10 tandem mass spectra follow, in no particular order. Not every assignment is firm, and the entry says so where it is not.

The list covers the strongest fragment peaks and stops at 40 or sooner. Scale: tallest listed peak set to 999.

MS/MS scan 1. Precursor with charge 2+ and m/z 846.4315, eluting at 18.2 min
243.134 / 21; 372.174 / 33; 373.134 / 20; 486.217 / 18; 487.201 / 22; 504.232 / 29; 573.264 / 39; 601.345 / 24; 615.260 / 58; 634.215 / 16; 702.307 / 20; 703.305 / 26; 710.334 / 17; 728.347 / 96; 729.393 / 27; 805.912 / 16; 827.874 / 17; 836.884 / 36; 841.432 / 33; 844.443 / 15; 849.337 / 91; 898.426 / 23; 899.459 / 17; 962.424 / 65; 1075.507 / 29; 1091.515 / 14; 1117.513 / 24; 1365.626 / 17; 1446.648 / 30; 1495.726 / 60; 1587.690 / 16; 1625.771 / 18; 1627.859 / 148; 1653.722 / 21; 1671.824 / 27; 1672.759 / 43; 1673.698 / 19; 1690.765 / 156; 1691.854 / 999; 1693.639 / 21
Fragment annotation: 1091.515 is y9, 1495.726 is y13, 601.345 is b6, 729.393 is b7 +Q, 899.459 is y8-CH4SO, 1691.854 is parent
ID: PVGPHLQSM[Oxidation]PSEQIR - low, 55%

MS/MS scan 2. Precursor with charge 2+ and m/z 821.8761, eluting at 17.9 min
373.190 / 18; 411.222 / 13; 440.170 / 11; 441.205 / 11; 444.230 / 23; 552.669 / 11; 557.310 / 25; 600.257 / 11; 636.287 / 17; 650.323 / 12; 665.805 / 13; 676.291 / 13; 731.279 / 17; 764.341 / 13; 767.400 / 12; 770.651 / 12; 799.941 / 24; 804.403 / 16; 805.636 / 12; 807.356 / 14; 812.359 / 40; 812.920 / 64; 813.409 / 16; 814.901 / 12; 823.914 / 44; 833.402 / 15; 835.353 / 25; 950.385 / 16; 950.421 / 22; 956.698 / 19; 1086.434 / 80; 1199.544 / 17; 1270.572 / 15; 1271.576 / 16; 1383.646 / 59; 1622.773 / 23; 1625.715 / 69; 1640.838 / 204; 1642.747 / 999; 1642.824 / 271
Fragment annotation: 1086.434 is y9, 1199.544 is y10 +L, 600.257 is y10^2, 1270.572 is y11 +A, 1383.646 is y12 +I, 373.190 is b3 +C[Carbamidomethyl]VI, 444.230 is b4 +A, 557.310 is b5 +L, 1642.747 is parent, 1271.576 is y11 iso1
ID: C[Carbamidomethyl]VIALHDC[Carbamidomethyl]NGDVNR - medium, 65%

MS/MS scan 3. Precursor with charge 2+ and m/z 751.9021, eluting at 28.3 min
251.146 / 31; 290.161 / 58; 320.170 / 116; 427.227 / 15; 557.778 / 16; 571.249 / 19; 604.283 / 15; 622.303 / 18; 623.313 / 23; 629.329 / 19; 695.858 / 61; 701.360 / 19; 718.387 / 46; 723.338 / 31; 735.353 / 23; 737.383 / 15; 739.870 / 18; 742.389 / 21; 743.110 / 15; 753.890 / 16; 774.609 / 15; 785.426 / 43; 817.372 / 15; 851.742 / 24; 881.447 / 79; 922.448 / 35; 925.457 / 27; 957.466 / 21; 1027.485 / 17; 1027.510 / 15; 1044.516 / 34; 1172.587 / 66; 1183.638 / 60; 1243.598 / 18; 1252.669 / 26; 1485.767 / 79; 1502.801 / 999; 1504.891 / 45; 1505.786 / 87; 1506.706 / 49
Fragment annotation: 785.426 is y6, 957.466 is y8 +GD, 1183.638 is y10 +LL, 1252.669 is y11 +S[Dehydrated], 251.146 is b2 +LH, 320.170 is b3 +S[Dehydrated], 718.387 is b7, 881.447 is b8 +Y, 1044.516 is b9 +Y, 1172.587 is b10 +Q, 1243.598 is b11 +A, 622.303 is b11^2, 1502.801 is parent
ID: LHS[Dehydrated]LLGDYYQAIK - fairly high, 90%
Mods: dehydration on S3
Protein: Eukaryotic translation initiation factor 3 subunit L (Eif3l, Q8QZY1)
Order not fixed by the main ion series: L1-H2, G6-D7, I12-K13

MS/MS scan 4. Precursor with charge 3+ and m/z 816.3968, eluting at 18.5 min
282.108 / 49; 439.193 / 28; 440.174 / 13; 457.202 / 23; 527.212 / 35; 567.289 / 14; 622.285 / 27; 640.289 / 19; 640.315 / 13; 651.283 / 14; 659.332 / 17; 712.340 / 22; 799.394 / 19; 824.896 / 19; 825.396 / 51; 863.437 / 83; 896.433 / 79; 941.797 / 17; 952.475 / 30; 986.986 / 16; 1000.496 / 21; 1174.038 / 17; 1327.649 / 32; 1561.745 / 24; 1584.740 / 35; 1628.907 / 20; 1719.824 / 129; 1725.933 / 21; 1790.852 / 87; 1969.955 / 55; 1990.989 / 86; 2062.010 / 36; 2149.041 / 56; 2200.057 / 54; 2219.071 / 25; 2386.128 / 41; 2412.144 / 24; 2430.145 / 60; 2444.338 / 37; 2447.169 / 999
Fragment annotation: 567.289 is y5, 863.437 is y8 +PQA, 1000.496 is y9 +H, 1327.649 is y12 +AQQ, 1561.745 is y14 +YA, 824.896 is y15^2 +S, 1719.824 is y16 +A, 1790.852 is y17 +A, 952.475 is y18^2 +L, 1990.989 is y19 +S, 2062.010 is y20 +A, 2149.041 is y21 +S, 457.202 is b5, 799.394 is b9, 1584.740 is b16, 986.986 is y19-H2O^2, 2200.057 is y22-H2O, 282.108 is b3-NH3, 439.193 is b5-H2O, 440.174 is b5-NH3, 527.212 is b6-NH3, 640.289 is b7-NH3, 2447.169 is parent
ID: TQS[Dehydrated]SASLAASYAAQQHPQAAASYR - low, 40% / T[Dehydrated]QSSASLAASYAAQQHPQAAASYR - very low, 35% / TQSS[Dehydrated]ASLAASYAAQQHPQAAASYR - very low, 10%
These differ only in where the modification sits.
Protein: RNA-binding protein 14 (Rbm14, Q8C2Q3)

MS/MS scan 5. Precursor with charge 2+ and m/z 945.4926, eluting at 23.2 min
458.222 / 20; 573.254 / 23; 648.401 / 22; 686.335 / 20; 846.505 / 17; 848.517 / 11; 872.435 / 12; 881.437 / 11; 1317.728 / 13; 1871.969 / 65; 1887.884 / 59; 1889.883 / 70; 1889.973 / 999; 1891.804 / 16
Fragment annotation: 1317.728 is y12, 881.437 is y16^2, 458.222 is b4, 573.254 is b5 +D, 686.335 is b6 +L, 872.435 is b16^2, 1889.973 is parent
ID: KVDDDLGTIESLEEAKK - fairly high, 90%
Mods: none
Order not fixed by the main ion series: V2-D4, G7-K16

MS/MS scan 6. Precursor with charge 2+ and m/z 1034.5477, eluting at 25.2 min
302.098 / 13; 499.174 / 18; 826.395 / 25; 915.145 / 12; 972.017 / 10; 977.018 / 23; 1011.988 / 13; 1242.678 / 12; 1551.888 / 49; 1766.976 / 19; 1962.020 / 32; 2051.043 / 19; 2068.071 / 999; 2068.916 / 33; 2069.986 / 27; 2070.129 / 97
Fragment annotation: 1242.678 is y11, 1551.888 is y14 +PLV, 1766.976 is y16 +SQ, 977.018 is y18^2 +GE, 302.098 is b3 +N[Deamidated]GE, 826.395 is b8, 499.174 is b5-H2O, 2068.071 is parent
ID: N[Deamidated]GESQPLVQTAVTNIDRPK - low, 60%

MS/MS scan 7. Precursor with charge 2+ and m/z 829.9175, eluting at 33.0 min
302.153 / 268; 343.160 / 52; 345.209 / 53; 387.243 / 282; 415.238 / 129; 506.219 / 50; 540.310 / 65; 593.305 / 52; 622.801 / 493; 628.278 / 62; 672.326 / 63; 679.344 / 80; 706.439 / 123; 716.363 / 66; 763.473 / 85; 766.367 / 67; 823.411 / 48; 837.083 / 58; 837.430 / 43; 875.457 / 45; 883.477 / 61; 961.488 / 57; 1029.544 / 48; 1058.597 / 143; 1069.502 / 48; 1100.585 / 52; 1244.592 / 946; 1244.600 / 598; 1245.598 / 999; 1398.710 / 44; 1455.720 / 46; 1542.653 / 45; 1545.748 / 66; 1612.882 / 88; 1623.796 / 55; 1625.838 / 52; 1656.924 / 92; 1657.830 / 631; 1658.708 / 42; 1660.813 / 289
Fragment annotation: 1244.592 is y10, 622.801 is y10^2, 679.344 is y11^2 +I, 1545.748 is y13 +MG, 302.153 is b3 +IMG, 415.238 is b4 +I, 387.243 is a4, 1245.598 is y10 iso1
ID: IMGIPE[Carbamidomethyl]DEQMGLLR - very low, 30%

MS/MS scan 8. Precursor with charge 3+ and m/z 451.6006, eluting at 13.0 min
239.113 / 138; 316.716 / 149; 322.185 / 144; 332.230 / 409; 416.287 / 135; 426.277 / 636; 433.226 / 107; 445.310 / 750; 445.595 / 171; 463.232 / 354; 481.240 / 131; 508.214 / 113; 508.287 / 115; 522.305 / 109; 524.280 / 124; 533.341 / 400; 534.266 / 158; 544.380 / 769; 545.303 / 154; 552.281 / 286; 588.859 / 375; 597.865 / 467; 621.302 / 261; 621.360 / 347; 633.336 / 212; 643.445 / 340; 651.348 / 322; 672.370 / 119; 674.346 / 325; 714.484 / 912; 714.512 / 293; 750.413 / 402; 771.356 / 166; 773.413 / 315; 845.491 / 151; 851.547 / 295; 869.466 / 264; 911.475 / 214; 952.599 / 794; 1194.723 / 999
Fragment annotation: 332.230 is y2 +K[Carbamidomethyl]K, 445.310 is y3 +I, 544.380 is y4 +V, 643.445 is y5 +V, 714.484 is y6 +A, 851.547 is y7 +H, 426.277 is y7^2, 952.599 is y8 +T, 533.341 is y9^2 +I, 1194.723 is y10 +E, 597.865 is y10^2, 588.859 is y10-H2O^2, 621.302 is b6-H2O, 445.595 is parent-H2O^3, 239.113 is int. TH, 481.240 is int. EITH
ID: GTEITHAVVIK[Carbamidomethyl]K - medium, 65% / GTEITHAVVIKK[Carbamidomethyl] - very low, 5%
These differ only in where the modification sits.

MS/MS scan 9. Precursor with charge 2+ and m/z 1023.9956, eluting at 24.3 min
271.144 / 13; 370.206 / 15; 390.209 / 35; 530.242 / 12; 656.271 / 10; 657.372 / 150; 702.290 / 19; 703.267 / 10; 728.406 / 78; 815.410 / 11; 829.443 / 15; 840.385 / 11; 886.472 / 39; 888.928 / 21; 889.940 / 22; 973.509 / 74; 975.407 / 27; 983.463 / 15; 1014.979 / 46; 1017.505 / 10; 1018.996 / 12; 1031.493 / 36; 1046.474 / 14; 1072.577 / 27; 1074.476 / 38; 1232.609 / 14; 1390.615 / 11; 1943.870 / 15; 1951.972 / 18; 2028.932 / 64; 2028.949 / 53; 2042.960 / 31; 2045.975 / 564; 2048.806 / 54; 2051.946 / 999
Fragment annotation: 390.209 is y3 +NTR, 657.372 is y6 +PAV, 728.406 is y7 +A, 829.443 is y8 +T, 886.472 is y9 +G, 973.509 is y10 +S, 1072.577 is y11 +V, 1232.609 is y12 +C[Carbamidomethyl], 888.928 is y17^2, 271.144 is b3 +[Carbamidomethyl]-GGV, 370.206 is b4 +V, 530.242 is b5 +C[Carbamidomethyl], 702.290 is b7 +GD, 975.407 is b9 +LC[Carbamidomethyl], 1074.476 is b10 +V, 1390.615 is b14, 1046.474 is a10, 1014.979 is parent-H2O^2
ID: [Carbamidomethyl]-GGVVC[Carbamidomethyl]GDLC[Carbamidomethyl]VSGTAPAVNTR - medium, 70%

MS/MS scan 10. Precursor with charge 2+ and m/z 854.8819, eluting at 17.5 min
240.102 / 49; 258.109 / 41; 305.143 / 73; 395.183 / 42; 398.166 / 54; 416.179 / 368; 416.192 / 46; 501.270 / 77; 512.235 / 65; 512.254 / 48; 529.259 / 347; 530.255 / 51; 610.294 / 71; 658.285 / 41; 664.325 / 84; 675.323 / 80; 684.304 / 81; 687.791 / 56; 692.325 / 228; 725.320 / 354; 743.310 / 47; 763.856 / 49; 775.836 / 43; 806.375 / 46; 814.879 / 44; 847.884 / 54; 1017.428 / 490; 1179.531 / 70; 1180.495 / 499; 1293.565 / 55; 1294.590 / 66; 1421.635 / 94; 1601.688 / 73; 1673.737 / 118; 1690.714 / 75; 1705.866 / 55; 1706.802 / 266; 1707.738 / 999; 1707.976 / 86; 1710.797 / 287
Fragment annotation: 610.294 is y5, 725.320 is y6 +N[Deamidated], 1017.428 is y8 +YE, 1180.495 is y9 +Y, 1293.565 is y10 +I, 1421.635 is y11 +Q, 775.836 is y12^2 +E, 416.179 is b4, 529.259 is b5 +I, 692.325 is b6 +Y, 398.166 is b4-H2O, 512.235 is b5-NH3, 501.270 is a5, 664.325 is a6, 258.109 is int. EQ
ID: ASEQIYYEN[Deamidated]SQGYR - high, 98%
Mods: deamidation on N9
Protein: Anthrax toxin receptor 1 (Antxr1, Q9CZ52)
Order not fixed by the main ion series: A1-S2, Y7-E8, S10-R14

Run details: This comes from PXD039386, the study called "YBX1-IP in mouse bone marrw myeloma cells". Sample source (organism): Mus musculus. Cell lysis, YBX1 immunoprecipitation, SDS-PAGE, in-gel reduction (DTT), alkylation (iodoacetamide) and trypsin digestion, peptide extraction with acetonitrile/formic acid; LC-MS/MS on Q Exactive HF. Experimental condition: material: bone marrow myeloma cells; treatment: immunoprecipitation with anti-YBX1 antibody; extract: YBX1 immunoprecipitate, in-gel trypsin digest. The digest was prepared with trypsin. The instrument in this experiment was Q Exactive HF; ions were fragmented by CID.